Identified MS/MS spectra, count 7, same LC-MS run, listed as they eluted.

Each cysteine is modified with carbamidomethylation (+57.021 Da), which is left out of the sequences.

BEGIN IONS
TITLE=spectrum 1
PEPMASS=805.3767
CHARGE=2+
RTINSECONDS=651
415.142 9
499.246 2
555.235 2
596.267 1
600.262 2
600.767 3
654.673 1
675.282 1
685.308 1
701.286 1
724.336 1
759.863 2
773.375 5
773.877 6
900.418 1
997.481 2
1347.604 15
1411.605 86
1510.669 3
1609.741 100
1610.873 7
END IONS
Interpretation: VVPDSDPAKEM(ox)YSR (fairly confident)
Molecular formula: C68H108N18O25S; Share of listed intensity explained: 93%
Ions assigned:
415.142 PDSD internal
499.246 y8(2+)
600.262 y10(2+)
701.286 y5
773.375 parent-CH4SO(2+)
773.877 parent-CH4SO(2+)+i
900.418 y7
997.481 y8
1347.604 y12-CH4SO
1411.605 y12
1510.669 y13
1609.741 parent

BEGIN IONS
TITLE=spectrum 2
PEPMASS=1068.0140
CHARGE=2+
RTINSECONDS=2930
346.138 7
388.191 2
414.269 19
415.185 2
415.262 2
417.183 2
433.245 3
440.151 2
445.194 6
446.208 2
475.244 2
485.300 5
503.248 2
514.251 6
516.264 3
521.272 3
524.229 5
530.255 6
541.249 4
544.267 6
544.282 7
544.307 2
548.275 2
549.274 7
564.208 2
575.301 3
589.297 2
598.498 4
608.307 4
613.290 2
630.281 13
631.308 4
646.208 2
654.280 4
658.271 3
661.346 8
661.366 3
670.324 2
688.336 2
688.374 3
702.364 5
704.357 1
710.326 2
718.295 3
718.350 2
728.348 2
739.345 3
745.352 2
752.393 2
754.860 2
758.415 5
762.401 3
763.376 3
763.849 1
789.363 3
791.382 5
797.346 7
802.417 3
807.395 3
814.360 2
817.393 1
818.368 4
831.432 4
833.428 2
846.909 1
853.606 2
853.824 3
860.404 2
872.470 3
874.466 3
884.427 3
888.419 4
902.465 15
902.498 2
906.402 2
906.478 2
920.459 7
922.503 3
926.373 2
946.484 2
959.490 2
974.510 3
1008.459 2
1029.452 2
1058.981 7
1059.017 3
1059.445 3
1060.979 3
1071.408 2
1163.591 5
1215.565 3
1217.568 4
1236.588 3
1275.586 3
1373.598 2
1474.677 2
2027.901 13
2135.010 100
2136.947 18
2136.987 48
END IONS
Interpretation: AELSFITSAPATSTQDPNER (fairly confident)
Molecular formula: C90H143N25O35; Share of listed intensity explained: 32%
Ions assigned:
530.255 b5-H2O
548.275 b5
630.281 y5
661.346 b6
762.401 b7
831.432 b8-H2O
902.465 b9-H2O
920.459 b9
1029.452 y9-H2O
1059.017 parent-H2O(2+)
1215.565 y11
1474.677 y14
2135.010 parent

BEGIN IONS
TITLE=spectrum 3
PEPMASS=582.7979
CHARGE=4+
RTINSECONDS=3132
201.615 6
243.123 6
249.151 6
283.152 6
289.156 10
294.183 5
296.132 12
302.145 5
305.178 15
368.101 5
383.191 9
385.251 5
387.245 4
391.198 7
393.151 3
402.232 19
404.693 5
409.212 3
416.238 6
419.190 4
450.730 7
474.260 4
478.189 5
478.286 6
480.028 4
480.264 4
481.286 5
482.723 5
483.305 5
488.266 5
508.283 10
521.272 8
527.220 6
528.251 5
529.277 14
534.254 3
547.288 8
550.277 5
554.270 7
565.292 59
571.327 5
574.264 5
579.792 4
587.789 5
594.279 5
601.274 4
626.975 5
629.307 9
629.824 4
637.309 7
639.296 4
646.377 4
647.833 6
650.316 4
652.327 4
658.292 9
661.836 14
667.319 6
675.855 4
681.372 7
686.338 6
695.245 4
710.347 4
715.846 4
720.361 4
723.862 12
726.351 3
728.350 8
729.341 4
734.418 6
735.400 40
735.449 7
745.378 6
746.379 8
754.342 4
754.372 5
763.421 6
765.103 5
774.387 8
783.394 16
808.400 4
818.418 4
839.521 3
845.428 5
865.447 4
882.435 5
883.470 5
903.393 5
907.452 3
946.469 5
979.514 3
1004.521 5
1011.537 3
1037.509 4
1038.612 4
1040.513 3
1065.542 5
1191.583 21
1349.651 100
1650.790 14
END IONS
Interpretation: GTHLVNAGGIHYEPFGIYPGTK (confident)
Molecular formula: C108H158N28O30; Share of listed intensity explained: 44%
Ions assigned:
283.152 y5(2+)
296.132 b3
302.145 PFG internal
305.178 y3
402.232 y4
409.212 b4
419.190 YPGT internal
508.283 b5
527.220 HYEP internal
529.277 b11(2+)
547.288 y5-H2O
565.292 y5
723.862 b14(2+)
735.400 y7
818.418 y15(2+)
845.428 y16-NH3(2+)
865.447 y8-NH3
882.435 b17(2+)
979.514 y9
1040.513 b11-NH3
1349.651 b13
1650.790 b16

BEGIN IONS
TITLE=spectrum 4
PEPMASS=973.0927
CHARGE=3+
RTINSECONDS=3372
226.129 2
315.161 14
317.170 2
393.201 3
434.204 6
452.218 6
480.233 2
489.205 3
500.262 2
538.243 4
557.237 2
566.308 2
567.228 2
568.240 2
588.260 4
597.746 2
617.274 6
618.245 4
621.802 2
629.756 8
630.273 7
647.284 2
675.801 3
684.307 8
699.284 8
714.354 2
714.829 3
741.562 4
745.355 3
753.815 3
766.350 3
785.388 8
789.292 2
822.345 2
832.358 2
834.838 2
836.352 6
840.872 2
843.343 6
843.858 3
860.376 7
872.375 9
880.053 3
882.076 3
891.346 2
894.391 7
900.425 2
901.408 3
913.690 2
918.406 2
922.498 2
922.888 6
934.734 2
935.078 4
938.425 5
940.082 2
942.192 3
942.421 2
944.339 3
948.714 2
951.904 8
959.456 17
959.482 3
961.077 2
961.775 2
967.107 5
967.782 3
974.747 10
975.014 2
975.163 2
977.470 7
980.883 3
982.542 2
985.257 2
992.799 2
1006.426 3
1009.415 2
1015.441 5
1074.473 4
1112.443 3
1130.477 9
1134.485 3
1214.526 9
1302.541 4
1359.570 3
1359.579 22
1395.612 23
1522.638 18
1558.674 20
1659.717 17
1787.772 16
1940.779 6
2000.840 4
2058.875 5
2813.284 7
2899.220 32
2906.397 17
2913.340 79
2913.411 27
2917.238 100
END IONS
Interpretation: DNMKEELVDTGYYTQDDDGYLHPAQ (fairly confident)
Molecular formula: C125H181N31O48S; Share of listed intensity explained: 48%
Ions assigned:
315.161 y3
393.201 y7(2+)
452.218 y4
480.233 b8(2+)
489.205 b4
557.237 y10-NH3(2+)
588.260 b10(2+)
618.245 b5
785.388 y7
834.838 y14-NH3(2+)
843.343 y14(2+)
860.376 b7
894.391 b15(2+)
900.425 y8
942.421 b8-NH3
951.904 b16(2+)
959.456 b8
1009.415 b17(2+)
1015.441 y9
1074.473 b9
1112.443 y10-H2O
1130.477 y10
1214.526 b11-H2O
1359.579 y12
1395.612 b12
1522.638 y13
1558.674 b13
1659.717 b14
1787.772 b15
1940.779 y17-H2O
2000.840 b17-NH3
2917.238 parent

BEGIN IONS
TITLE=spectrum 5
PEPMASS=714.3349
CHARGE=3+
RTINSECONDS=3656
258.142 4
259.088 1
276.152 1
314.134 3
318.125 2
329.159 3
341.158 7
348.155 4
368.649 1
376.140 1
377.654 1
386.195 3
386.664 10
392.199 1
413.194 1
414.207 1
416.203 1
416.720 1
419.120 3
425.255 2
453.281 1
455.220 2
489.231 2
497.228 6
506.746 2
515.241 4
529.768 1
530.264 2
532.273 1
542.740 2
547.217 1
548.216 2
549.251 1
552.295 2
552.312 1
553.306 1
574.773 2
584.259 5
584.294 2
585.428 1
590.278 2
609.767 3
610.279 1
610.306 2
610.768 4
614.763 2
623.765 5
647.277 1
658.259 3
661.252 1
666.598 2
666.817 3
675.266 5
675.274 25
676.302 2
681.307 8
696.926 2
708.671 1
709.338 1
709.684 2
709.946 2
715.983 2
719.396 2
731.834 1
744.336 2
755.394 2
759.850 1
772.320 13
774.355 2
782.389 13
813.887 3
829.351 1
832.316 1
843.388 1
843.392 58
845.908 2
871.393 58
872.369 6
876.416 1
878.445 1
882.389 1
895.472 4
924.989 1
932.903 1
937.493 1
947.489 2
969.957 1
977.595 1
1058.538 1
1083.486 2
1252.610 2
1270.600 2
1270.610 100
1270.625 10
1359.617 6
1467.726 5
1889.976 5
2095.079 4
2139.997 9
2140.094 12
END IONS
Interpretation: AGKEECPVPDYLTEYLEK (confident)
Molecular formula: C95H145N21O33S; Share of listed intensity explained: 38%
Ions assigned:
258.142 y2-H2O
276.152 y2
377.654 b7-H2O(2+)
386.195 b4
386.664 b7(2+)
419.120 EEC internal
489.231 PDYL internal
497.228 b5-H2O
515.241 b5
529.768 y8(2+)
547.217 KEEC internal
552.295 y4
590.278 PDYLT internal
614.763 b11-H2O(2+)
623.765 b11(2+)
647.277 a6
658.259 b6-NH3
675.274 b6
708.671 parent-NH3(3+)
744.336 a7
772.320 b7
782.389 y6
813.887 y13(2+)
871.393 b8
878.445 y7-NH3
895.472 y7
1058.538 y8
1083.486 b10
1252.610 y10-H2O
1270.625 y10
1359.617 b12

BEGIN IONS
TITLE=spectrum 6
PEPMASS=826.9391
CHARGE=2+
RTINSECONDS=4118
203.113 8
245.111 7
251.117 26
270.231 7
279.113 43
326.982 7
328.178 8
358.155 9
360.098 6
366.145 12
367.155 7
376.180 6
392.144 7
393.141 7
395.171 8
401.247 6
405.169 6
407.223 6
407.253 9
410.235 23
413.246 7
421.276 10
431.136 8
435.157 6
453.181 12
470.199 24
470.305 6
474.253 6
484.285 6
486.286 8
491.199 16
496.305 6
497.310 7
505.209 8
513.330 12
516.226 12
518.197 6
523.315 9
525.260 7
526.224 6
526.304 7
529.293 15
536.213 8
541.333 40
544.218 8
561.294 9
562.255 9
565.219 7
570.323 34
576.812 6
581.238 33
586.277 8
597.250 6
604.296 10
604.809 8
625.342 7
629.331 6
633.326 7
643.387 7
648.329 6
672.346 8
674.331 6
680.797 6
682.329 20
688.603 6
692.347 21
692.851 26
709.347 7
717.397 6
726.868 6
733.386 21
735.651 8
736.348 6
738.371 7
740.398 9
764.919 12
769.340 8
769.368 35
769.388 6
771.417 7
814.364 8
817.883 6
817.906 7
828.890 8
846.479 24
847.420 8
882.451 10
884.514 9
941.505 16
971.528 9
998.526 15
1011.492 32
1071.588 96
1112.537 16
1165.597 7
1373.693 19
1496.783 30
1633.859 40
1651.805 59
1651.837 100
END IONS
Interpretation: GVLTGLTEISDVTGYK (fairly confident)
Molecular formula: C73H121N17O26; Share of listed intensity explained: 21%
Ions assigned:
410.235 b5-H2O
523.315 b6-H2O
541.333 b6
604.809 y11-NH3(2+)
682.329 y6
692.347 y13(2+)
692.851 y13(2+)+i
769.368 y7
771.417 b8
882.451 y8
884.514 b9
971.528 b10
1011.492 y9
1112.537 y10
1496.783 y14

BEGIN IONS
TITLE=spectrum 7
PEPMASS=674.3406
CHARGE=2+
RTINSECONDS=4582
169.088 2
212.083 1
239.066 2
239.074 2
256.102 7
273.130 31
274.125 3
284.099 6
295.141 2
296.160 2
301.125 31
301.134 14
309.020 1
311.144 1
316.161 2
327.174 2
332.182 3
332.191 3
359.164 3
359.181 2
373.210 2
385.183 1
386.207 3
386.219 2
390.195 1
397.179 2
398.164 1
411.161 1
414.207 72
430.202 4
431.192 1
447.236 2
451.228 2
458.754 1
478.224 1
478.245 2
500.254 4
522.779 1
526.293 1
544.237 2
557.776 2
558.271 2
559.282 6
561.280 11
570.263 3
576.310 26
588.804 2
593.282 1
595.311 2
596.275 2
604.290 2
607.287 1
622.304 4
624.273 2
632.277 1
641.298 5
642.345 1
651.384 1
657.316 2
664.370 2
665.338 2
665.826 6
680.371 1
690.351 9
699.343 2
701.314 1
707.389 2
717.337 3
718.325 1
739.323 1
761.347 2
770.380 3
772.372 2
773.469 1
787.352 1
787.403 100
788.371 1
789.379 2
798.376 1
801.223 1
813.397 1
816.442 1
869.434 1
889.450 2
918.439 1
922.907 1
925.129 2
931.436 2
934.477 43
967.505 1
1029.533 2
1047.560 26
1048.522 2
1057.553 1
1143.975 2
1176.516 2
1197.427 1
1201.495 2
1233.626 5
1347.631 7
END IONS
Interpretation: NWLFPNPFNAK (confident)
Molecular formula: C66H90N16O15; Share of listed intensity explained: 72%
Ions assigned:
273.130 a2
284.099 b2-NH3
301.125 b2
332.191 y3
386.219 a3
397.179 b3-NH3
414.207 b3
430.202 PFNA internal
447.236 WLF internal
559.282 y5-NH3
561.280 b4
570.263 PNPFN internal
576.310 y5
641.298 b5-NH3
665.338 parent-H2O(2+)
665.826 parent-NH3(2+)
690.351 y6
770.380 y7-NH3
772.372 b6
787.403 y7
869.434 b7
934.477 y8
1047.560 y9
1233.626 y10

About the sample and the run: Peptides were produced with trypsin as the protease.